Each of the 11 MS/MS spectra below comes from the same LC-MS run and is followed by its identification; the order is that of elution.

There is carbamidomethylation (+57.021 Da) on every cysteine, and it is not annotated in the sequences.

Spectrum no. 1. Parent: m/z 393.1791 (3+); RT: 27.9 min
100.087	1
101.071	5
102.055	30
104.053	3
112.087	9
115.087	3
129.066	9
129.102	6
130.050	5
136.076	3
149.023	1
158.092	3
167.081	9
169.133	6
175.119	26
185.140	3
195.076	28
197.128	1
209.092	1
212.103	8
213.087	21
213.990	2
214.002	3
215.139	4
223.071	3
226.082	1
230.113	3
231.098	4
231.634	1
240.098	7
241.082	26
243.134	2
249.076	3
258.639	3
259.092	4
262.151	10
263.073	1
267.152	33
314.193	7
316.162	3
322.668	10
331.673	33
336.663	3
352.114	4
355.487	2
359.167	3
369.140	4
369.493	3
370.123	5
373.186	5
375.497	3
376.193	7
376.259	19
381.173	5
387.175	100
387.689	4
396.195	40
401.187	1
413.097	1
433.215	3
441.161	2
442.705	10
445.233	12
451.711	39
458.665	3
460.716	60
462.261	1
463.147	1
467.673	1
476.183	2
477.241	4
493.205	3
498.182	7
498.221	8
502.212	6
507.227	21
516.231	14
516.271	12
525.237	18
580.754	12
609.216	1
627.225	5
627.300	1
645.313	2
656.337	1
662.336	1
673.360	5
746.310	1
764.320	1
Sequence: QEEEEAMRR 99%
Formula: C45H76N16O19S
Bond coverage: 7 of 8
Organism: Mus musculus
Neutral mass: 1176.515 Da
Peak labels:
- a1+, 101.07
- imm(E), 102.06
- imm(M), 104.05
- imm(R-NH3), 112.09
- y1-NH3+, 158.09
- y1+, 175.12
- a2+, 230.11
- internal-EE-CO, 231.10
- y3++, 231.63
- b2-H2O+, 240.10
- b2-NH3+, 241.08
- y4-NH3++, 258.64
- internal-EE, 259.09
- y4++, 267.15
- y2-NH3+, 314.19
- y5-H2O++, 322.67
- y5++, 331.67
- b3-H2O+, 369.14
- b3-NH3+, 370.12
- prec-H2O+++, 387.18
- y6++, 396.20
- y3-NH3+, 445.23
- y7-H2O++, 451.71
- y7++, 460.72
- y3+, 462.26
- b8-H2O++, 493.21
- b4-H2O+, 498.18
- b8++, 502.21
- y8-H2O++, 516.23
- y4-NH3+, 516.27
- y8++, 525.24
- b5-H2O+, 627.23
- y5-NH3+, 645.31
- y5+, 662.34

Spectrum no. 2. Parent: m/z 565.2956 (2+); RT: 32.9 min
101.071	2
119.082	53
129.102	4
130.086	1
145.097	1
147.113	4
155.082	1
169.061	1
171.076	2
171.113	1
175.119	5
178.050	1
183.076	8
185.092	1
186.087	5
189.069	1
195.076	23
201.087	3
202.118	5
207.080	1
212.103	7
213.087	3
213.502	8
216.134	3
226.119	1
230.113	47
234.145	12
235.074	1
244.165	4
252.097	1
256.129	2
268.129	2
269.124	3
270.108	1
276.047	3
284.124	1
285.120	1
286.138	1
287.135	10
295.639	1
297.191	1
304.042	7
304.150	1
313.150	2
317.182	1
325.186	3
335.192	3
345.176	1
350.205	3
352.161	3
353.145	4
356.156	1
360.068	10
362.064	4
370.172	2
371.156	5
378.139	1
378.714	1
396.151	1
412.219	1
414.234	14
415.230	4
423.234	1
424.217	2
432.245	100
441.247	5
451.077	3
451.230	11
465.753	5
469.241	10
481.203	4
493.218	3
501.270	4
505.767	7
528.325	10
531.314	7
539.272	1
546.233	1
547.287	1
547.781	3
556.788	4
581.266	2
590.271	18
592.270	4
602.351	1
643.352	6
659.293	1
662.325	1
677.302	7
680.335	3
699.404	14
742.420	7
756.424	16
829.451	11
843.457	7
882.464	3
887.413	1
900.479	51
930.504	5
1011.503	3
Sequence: TQGSGPAVPTSK 99%
Formula: C47H80N14O18
Bond coverage: 10 of 11
Organism: Mus musculus
Neutral mass: 1128.577 Da
Peak labels:
- imm(Q), 101.07
- y1-H2O+, 129.10
- y1-NH3+, 130.09
- y1+, 147.11
- internal-GP, 155.08
- internal-AV, 171.11
- internal-QG, 186.09
- a2+, 202.12
- b2-H2O+, 212.10
- b2-NH3+, 213.09
- y2-H2O+, 216.13
- internal-GPA, 226.12
- b2+, 230.11
- y2+, 234.15
- internal-PTS-H2O, 268.13
- b3-H2O+, 269.12
- b3-NH3+, 270.11
- internal-PTS, 286.14
- b3+, 287.14
- internal-SGPA, 313.15
- y3-H2O+, 317.18
- internal-GPAV, 325.19
- y3+, 335.19
- y7++, 350.21
- b4-H2O+, 356.16
- y8++, 378.71
- y4-H2O+, 414.23
- y4+, 432.25
- y11-H2O++, 505.77
- y5+, 531.31
- prec-NH3++, 556.79
- b7-H2O+, 581.27
- y6+, 602.35
- b8-H2O+, 680.34
- y7+, 699.40
- y8+, 756.42
- y9+, 843.46
- y10-H2O+, 882.46
- y10+, 900.48
- y11-NH3+, 1011.50

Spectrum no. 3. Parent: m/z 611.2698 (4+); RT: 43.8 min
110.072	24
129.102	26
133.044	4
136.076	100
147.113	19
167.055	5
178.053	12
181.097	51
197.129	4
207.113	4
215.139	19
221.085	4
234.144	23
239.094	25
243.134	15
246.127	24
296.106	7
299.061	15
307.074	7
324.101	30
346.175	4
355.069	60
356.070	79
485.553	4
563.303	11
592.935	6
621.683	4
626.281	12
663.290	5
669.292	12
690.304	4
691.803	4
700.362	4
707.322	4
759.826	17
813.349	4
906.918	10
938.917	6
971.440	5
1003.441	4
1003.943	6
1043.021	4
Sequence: YCIETSGIHSSGSM(ox)DTHSLESK 90%
Formula: C99H156N28O40S2
Bond coverage: 9 of 21
Organism: Mus musculus
Neutral mass: 2441.050 Da
Peak labels:
- imm(H), 110.07
- y1-H2O+, 129.10
- imm(C(cam)), 133.04
- imm(Y), 136.08
- y1+, 147.11
- y2+, 234.14
- a2+, 296.11
- b2+, 324.10
- y5+, 563.30
- y18+++, 626.28
- y19+++, 669.29
- b13++, 690.30
- y6+, 700.36
- y14++, 759.83
- y18-CH4SO++, 906.92
- y18++, 938.92
- y19-CH4SO++, 971.44
- y19++, 1003.44
- y19++ isotope, 1003.94

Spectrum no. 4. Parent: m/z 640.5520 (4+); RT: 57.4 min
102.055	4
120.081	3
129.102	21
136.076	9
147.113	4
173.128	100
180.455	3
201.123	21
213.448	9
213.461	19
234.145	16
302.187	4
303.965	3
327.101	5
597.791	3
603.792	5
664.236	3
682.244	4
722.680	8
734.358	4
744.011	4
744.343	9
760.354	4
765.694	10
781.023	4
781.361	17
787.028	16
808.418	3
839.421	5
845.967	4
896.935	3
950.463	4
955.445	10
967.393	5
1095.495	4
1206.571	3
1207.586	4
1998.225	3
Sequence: SLEGENHDPLSSVVKEEQM(ox)AESK 90%
Formula: C105H171N29O43S
Bond coverage: 10 of 22
Organism: Mus musculus
Neutral mass: 2558.179 Da
Peak labels:
- imm(E), 102.06
- y1-H2O+, 129.10
- y1+, 147.11
- a2+, 173.13
- b2+, 201.12
- y2+, 234.15
- y10++, 597.79
- y13++, 734.36
- y20+++, 744.01
- y20+++ isotope, 744.34
- y21+++, 787.03
- y15++, 839.42
- y16++, 896.94
- y8+, 967.39
- y9+, 1095.50

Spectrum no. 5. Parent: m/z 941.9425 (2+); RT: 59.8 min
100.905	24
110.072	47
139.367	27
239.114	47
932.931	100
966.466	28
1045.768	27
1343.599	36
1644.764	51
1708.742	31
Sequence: HTTSIFDDFSHYEKR 90%
Formula: C84H119N23O27
Bond coverage: 4 of 14
Neutral mass: 1881.870 Da
Peak labels:
- imm(H), 110.07
- b2+, 239.11
- prec-H2O++, 932.93
- y7+, 966.47
- y10+, 1343.60
- y13+, 1644.76
- b14+, 1708.74

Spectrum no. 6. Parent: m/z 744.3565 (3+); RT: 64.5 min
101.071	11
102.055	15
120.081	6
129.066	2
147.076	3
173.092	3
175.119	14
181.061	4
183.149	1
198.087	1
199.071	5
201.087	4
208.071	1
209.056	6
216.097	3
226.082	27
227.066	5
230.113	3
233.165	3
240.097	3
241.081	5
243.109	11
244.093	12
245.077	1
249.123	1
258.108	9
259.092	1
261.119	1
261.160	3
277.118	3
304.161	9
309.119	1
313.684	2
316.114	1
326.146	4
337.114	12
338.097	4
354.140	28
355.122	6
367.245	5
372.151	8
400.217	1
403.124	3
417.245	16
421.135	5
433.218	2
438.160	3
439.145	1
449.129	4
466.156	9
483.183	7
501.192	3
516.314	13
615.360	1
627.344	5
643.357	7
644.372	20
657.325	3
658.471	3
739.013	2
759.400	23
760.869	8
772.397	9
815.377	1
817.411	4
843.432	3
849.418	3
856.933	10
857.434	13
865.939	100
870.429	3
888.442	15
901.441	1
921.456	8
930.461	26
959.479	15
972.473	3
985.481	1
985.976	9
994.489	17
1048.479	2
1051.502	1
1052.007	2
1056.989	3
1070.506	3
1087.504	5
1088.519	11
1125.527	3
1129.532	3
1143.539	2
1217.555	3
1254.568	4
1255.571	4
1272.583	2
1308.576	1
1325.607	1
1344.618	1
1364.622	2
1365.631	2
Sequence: ENQEPLRFEEAEDQVLER 99%
Formula: C94H147N27O36
Bond coverage: 17 of 17
Organism: Mus musculus
Neutral mass: 2230.048 Da
Peak labels:
- imm(Q), 101.07
- a1+, 102.06
- imm(F), 120.08
- internal-EA-CO, 173.09
- y1+, 175.12
- internal-EA, 201.09
- a2+, 216.10
- b2-H2O+, 226.08
- b2-NH3+, 227.07
- internal-QE-CO, 230.11
- internal-QE-H2O, 240.10
- internal-EE-H2O, 241.08
- internal-NQ, 243.11
- b2+, 244.09
- internal-ED, 245.08
- internal-FE-CO, 249.12
- internal-QE, 258.11
- internal-EE, 259.09
- internal-FE, 277.12
- y2+, 304.16
- y5-H2O++, 313.68
- internal-AED, 316.11
- b3-H2O+, 354.14
- b3-NH3+, 355.12
- internal-PLR, 367.25
- b3+, 372.15
- y3-NH3+, 400.22
- y3+, 417.25
- internal-RFE, 433.22
- b4-H2O+, 483.18
- b4+, 501.19
- y4+, 516.31
- y5-NH3+, 627.34
- internal-PLRFE, 643.36
- y5+, 644.37
- y6+, 759.40
- y12++, 760.87
- internal-PLRFEE, 772.40
- y13++, 817.41
- b7-H2O+, 849.42
- y14-H2O++, 856.93
- y14-H2O++ isotope, 857.43
- y14++, 865.94
- y7-H2O+, 870.43
- y7+, 888.44
- y15-H2O++, 921.46
- y15++, 930.46
- y8+, 959.48
- y16-H2O++, 985.48
- y16-NH3++, 985.98
- y16++, 994.49
- y17++, 1051.50
- y17++ isotope, 1052.01
- y9-H2O+, 1070.51
- y9+, 1088.52
- b9-H2O+, 1125.53
- b9+, 1143.54
- y10+, 1217.56
- b10-H2O+, 1254.57
- b10-H2O+ isotope, 1255.57
- b10+, 1272.58
- b11-H2O+, 1325.61
- y11+, 1364.62
- y11+ isotope, 1365.63

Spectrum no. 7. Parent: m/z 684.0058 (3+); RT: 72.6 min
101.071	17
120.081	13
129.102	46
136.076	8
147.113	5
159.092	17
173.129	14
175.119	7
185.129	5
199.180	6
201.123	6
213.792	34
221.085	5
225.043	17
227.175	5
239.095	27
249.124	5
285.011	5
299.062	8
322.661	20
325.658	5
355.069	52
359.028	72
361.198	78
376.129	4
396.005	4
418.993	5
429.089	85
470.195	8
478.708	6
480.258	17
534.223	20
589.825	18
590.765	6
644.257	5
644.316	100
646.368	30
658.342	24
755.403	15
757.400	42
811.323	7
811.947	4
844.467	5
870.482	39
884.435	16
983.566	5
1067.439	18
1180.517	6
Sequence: KFCQSCQQLLLPADWR 99%
Formula: C90H140N26O25S2
Bond coverage: 8 of 15
Organism: Mus musculus
Neutral mass: 2048.996 Da
Peak labels:
- imm(Q), 101.07
- imm(F), 120.08
- imm(W), 159.09
- y1+, 175.12
- internal-LL-CO, 199.18
- internal-LL, 227.18
- y5++, 322.66
- y2+, 361.20
- internal-CQS, 376.13
- b7++, 470.20
- b8++, 534.22
- b9++, 590.77
- y5+, 644.32
- y6+, 757.40
- b6+, 811.32
- y7+, 870.48
- y8+, 983.57
- b8+, 1067.44
- b9+, 1180.52

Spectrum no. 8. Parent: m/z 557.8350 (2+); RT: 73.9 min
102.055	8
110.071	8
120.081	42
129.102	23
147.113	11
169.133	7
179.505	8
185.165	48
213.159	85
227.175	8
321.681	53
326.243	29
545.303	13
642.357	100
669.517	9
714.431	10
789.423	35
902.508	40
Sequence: VLLFPPVSSR 90%
Formula: C53H87N13O13
Bond coverage: 4 of 9
Organism: Mus musculus
Neutral mass: 1113.655 Da
Peak labels:
- imm(F), 120.08
- a2+, 185.17
- b2+, 213.16
- internal-LL, 227.18
- y6++, 321.68
- b3+, 326.24
- y5+, 545.30
- y6+, 642.36
- y7+, 789.42
- y8+, 902.51

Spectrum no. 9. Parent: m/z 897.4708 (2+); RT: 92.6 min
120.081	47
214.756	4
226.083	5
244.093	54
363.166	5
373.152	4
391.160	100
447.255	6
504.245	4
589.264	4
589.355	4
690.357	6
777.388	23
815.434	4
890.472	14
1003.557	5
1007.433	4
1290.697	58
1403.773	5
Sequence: NEFIPTNFEILSLEK 90%
Formula: C83H128N18O26
Bond coverage: 4 of 14
Organism: Mus musculus
Neutral mass: 1792.927 Da
Peak labels:
- imm(F), 120.08
- b2-H2O+, 226.08
- b2+, 244.09
- a3+, 363.17
- b3-H2O+, 373.15
- b3+, 391.16
- b4+, 504.25
- internal-PTNFE, 589.26
- y5+, 589.36
- y11+, 1290.70
- y12+, 1403.77

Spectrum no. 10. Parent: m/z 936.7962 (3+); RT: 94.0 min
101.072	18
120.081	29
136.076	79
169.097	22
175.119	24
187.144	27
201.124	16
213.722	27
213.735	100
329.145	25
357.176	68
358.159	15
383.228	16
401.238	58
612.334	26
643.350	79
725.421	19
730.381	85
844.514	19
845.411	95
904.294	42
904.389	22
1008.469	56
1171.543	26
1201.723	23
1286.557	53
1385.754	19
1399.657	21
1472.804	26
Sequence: VEQIAAIAQELNELDYYDSPSVNAR 90%
Formula: C122H190N32O44
Bond coverage: 11 of 24
Organism: Mus musculus
Neutral mass: 2807.367 Da
Peak labels:
- imm(Q), 101.07
- imm(Y), 136.08
- y1+, 175.12
- a2+, 201.12
- internal-AQE, 329.15
- b3+, 357.18
- internal-ELD, 358.16
- b6+, 612.33
- y6+, 643.35
- b7+, 725.42
- y7+, 730.38
- y8+, 845.41
- y9+, 1008.47
- y10+, 1171.54
- y11+, 1286.56
- y12+, 1399.66

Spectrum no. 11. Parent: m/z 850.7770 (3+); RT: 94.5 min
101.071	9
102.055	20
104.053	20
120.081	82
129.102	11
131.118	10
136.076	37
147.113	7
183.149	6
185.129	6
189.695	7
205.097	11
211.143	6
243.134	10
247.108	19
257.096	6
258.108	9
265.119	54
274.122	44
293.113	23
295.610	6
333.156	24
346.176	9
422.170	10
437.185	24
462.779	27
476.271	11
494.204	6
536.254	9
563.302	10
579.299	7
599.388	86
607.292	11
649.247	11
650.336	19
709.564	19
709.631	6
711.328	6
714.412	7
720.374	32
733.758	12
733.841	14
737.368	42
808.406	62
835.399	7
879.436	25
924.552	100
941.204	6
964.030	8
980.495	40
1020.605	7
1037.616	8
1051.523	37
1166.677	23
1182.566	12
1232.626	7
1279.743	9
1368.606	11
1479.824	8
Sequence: EYFGQFGEIEAIELPIDPKLNK 90%
Formula: C119H180N26O36
Bond coverage: 7 of 21
Organism: Mus musculus
Neutral mass: 2549.309 Da
Peak labels:
- imm(Q), 101.07
- a1+, 102.06
- imm(F), 120.08
- y1-H2O+, 129.10
- imm(Y), 136.08
- y1+, 147.11
- internal-LP-CO, 183.15
- internal-AI, 185.13
- internal-FG, 205.10
- internal-LP, 211.14
- internal-EI, 243.13
- a2+, 265.12
- b2+, 293.11
- internal-FGQ, 333.16
- b3-H2O+, 422.17
- y8++, 462.78
- y5+, 599.39
- y6+, 714.41
- y8+, 924.55
- y9-NH3+, 1020.61
- y10+, 1166.68
- y13+, 1479.82
Probably mixed in: LCYVALDFEQEMATAASSSSLEK [z=3] - b2+ 274.12, b3+ 437.19, y4+ 476.27, b4+ 536.25, y5+ 563.30, b5+ 607.29, y6+ 650.34, b6+ 720.37, y7+ 737.37, y8+ 808.41, b7+ 835.40, y9+ 879.44, y10+ 980.50, y11+ 1051.52, y12+ 1182.57, b11+ 1368.61

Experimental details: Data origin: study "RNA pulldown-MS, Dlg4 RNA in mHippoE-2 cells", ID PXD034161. Organism: Mus musculus. The sample: strain: mHippoE-2; material: hippocampal cell line lysate; extract: RNA pulldown, streptavidin-agarose, biotin elution. The proteins had been digested by trypsin. The instrument used was Q Exactive HF.